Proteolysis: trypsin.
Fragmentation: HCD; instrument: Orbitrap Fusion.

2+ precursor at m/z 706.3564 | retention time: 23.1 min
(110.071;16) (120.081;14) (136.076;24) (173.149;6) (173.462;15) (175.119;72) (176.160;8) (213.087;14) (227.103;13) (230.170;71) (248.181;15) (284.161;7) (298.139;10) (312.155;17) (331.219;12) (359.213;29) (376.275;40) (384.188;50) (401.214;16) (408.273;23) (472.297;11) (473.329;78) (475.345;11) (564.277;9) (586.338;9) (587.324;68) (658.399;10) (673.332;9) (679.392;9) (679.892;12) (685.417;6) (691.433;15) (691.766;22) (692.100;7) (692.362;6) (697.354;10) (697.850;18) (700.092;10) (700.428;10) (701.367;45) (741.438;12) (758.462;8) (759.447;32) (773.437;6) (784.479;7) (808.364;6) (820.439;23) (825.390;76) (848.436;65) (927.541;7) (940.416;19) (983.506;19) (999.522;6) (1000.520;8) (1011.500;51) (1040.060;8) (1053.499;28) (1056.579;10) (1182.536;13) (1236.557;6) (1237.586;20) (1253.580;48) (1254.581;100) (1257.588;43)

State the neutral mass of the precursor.
1410.698 Da, found by subtracting 1.00728 from the m/z and multiplying the difference by 2.

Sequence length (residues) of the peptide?
The peptide has 9 residues.

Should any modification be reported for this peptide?
Yes (a TMT 6/10/11-plex tag on the N-terminus).

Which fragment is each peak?
175.12 y1 | 401.21 y3 | 564.28 y4 | 825.39 y6 | 940.42 y7 | 1053.50 y8 | 359.21 b1 | 472.30 b2 | 587.32 b3 | 701.37 b4 | 848.44 b5 | 1011.50 b6 | 1237.59 b8 | 384.19 y3-NH3 | 808.36 y6-NH3 | 331.22 a1 | 820.44 a5 | 983.51 a6 | 697.35 precursor-H2O 2+ | 697.85 precursor-NH3 2+ | 227.10 internal-PE | 120.08 imm F | 136.08 imm Y | 230.17 whole tag

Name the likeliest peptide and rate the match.
[+229.1629]-EIDNFYPER
P(correct): 0.99

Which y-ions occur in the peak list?
y1, y3, y4, y6, y7 and y8.